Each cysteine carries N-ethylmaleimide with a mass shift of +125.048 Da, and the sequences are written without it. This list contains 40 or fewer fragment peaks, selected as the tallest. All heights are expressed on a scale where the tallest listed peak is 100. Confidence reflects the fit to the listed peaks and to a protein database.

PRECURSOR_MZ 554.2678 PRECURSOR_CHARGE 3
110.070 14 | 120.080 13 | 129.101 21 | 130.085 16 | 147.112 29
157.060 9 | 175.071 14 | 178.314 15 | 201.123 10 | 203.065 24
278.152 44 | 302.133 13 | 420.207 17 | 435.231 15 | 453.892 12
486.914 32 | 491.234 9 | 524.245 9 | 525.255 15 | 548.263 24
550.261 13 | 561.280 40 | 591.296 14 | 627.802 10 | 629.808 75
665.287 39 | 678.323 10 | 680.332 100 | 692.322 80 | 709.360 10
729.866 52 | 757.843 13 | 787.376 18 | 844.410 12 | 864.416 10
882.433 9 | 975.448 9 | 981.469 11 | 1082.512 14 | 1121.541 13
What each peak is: 147.112 -> y_1 +K, 278.152 -> y_2 +M, 1121.541 -> y_9, 561.280 -> y_9²⁺, 629.808 -> y_10²⁺ +H, 680.332 -> y_11²⁺ +T, 453.892 -> y_11³⁺, 729.866 -> y_12²⁺ +V, 486.914 -> y_12³⁺, 787.376 -> y_13²⁺ +D, 525.255 -> y_13³⁺, 203.065 -> b_2 +SD, 302.133 -> b_3 +V, 627.802 -> b_11²⁺, 692.322 -> b_12²⁺ +E, 757.843 -> b_13²⁺ +M, 129.101 -> y_1-H2O, 130.085 -> y_1-NH3, 175.071 -> a_2, 548.263 -> precursor-H2O³⁺, 201.123 -> int VT, 110.070 -> immonium H, 120.080 -> immonium F
Peptide: SDVTHGARPWFEMK - 0.99
Monoisotopic mass: 1659.7828 Da
Intensity explained: 75%
Bonds covered: 8 of 13
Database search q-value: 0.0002
Precursor neutral mass: 1659.782 Da

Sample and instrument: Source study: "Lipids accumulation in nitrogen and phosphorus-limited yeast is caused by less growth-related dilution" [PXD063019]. Species listed for the study: Yarrowia lipolytica and Rhodotorula toruloides. The sample: strain: IFO0880; material: cells; method: label-free data-dependent acquisition, Orbitrap Fusion Lumos. Digest: trypsin. Fragmentation technique: HCD.